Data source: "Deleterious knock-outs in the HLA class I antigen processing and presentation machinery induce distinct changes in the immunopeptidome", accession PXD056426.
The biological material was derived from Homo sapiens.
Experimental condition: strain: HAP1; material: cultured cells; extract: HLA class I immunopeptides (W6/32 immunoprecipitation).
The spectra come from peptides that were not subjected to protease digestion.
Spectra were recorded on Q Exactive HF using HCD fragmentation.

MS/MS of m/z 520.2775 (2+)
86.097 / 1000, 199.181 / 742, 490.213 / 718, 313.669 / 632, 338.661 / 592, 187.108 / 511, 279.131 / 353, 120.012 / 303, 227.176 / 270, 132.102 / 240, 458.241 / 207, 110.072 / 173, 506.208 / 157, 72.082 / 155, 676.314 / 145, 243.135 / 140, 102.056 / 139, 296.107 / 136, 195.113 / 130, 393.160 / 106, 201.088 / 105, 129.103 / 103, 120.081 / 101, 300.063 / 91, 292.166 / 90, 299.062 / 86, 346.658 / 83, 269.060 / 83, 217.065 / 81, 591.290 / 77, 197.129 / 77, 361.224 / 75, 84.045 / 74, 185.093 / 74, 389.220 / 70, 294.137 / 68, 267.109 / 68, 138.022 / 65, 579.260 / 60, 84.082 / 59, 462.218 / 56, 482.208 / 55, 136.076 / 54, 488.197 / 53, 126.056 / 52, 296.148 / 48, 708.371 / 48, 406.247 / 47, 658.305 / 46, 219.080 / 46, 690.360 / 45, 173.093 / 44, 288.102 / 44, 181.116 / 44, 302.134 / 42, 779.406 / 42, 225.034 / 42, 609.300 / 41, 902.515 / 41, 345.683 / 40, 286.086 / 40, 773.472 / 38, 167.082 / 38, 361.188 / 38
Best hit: HEQLTVAEI
Confidence in the match: very high, 99%
Modifications: none
Formula: C45H74N12O16
Monoisotopic mass: 1038.5346 Da
Explained intensity: 24%
Bond coverage: 5 of 8
From protein: Tubulin alpha-1C chain (TUBA1C, Q9BQE3)
Position in protein: 283-291
Observed mass: 1038.540 Da
Identified fragments: 72.082 imm. V, 84.045 imm. E-H2O, 86.097 imm. L/I, 102.056 imm. E, 110.072 imm. H, 132.102 y1, 243.135 y2-H2O, 267.109 b2, 296.148 b5-H2O++, 345.683 b6-H2O++, 591.290 b5-H2O, 609.300 b5, 690.360 b6-H2O, 708.371 b6, 779.406 b7